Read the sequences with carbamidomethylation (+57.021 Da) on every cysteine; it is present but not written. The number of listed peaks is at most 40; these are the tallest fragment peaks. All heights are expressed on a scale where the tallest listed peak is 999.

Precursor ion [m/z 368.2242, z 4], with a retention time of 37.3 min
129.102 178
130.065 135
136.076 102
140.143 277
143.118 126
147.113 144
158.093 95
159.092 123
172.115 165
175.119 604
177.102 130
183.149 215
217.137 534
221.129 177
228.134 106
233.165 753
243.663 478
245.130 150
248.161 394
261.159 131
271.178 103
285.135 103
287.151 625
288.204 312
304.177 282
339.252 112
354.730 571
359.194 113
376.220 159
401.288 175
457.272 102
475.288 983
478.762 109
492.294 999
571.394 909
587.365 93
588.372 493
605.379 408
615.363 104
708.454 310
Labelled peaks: 175.119 = y1 +R, 288.204 = y2 +L, 401.288 = y3 +I, 571.394 = y5 +GL, 708.454 = y6 +H, 354.730 = y6^2+, 304.177 = b2 +FR, 615.363 = b5 +PLT, 478.762 = b8^2+ +FHG, 158.093 = y1-NH3, 271.178 = y2-NH3, 287.151 = b2-NH3, 587.365 = a5
Hits:
1) FRPLTFHGLILR | 0.99
Modifications: none
Precursor error: +0.7 ppm
Explained intensity: 36%
Bonds covered: 8 of 11
Protein match: H(+)/Cl(-) exchange transporter 6 (CLCN6, P51797)
Location: 736-747
Observed mass: 1468.868 Da

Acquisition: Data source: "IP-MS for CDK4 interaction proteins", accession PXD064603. Source organism: Homo sapiens. Sample conditions: strain: HEK-293T; material: cells; genotype: Flag-CDK4 overexpression; treatment: anti-Flag immunoprecipitation; time: 48 h after transfection; extract: Flag M2-agarose pull-down, SDS-PAGE. Protein cleavage by trypsin. Acquisition details: instrument Orbitrap Fusion Lumos, fragmentation HCD.